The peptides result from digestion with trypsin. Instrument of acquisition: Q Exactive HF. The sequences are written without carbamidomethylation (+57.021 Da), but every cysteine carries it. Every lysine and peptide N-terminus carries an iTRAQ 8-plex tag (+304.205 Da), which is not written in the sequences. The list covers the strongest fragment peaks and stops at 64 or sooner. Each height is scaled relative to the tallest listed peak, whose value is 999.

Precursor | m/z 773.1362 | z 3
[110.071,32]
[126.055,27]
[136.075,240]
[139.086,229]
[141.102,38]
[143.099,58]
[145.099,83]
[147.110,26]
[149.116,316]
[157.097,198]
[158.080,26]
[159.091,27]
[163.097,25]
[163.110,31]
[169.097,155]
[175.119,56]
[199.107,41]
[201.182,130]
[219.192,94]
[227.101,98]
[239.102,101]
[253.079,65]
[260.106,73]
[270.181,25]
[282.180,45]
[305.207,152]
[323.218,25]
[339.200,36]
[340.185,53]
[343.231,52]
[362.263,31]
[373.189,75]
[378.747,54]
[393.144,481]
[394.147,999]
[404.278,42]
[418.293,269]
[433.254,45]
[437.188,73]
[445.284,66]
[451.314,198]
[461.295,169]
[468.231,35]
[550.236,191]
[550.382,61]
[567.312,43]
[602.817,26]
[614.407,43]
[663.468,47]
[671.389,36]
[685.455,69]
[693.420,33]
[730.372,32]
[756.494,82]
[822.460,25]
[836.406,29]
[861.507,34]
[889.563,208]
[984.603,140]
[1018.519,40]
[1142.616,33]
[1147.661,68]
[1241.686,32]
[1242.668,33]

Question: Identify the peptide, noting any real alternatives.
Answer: LPVAAIDYPALPELVK
Probability: 0.99

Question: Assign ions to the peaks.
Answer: 451.314: y1, 550.382: y2, 663.468: y3, 889.563: y5, 445.284: y5^2, 418.293: b1, 614.407: b3, 685.455: b4, 756.494: b5, 984.603: b7, 1147.661: b8, 282.180: int(PAL), 339.200: int(PVAA), 340.185: int(LPE), 567.312: int(PVAAID), 136.075: imm Y

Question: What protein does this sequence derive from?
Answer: Beta-1,4-mannosyltransferase (C7M84_017074, A0A423SL47), residues 360 to 375.